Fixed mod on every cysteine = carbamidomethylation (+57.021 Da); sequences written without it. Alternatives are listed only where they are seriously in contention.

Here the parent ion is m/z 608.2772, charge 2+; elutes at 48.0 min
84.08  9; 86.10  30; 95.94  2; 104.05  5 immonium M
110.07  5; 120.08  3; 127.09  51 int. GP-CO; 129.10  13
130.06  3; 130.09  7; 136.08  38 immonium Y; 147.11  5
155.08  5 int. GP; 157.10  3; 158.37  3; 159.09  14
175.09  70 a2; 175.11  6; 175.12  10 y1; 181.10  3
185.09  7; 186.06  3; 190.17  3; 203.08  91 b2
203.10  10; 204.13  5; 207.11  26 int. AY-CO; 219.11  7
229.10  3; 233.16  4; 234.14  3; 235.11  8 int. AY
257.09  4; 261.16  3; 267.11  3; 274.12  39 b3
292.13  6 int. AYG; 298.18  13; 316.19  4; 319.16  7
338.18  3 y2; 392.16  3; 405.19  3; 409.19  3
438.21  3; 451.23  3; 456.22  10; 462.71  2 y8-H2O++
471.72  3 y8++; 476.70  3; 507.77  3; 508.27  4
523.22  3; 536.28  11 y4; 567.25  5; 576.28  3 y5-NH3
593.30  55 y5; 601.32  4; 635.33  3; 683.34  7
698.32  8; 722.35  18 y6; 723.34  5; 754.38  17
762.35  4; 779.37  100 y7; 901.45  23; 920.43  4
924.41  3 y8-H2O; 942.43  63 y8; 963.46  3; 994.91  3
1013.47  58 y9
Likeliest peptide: AMAYGEGPTYR
ID confidence: confident
Not ruled out: none
Monoisotopic mass: 1214.5390 Da | Error: +0.7 ppm | Matched intensity: 68% | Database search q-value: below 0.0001 | Protein's organism: Bacillus atrophaeus | Neutral mass: 1214.540 Da

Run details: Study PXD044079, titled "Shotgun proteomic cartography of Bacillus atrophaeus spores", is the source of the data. The sample was taken from Bacillus atrophaeus ATCC 9372. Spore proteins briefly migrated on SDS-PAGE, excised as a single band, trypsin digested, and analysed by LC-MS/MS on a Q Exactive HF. Sample details: strain: ATCC 9372; material: spores; extract: SDS-PAGE single band, trypsin digest. Enzymatic digestion was performed using trypsin. Instrument | Q Exactive HF.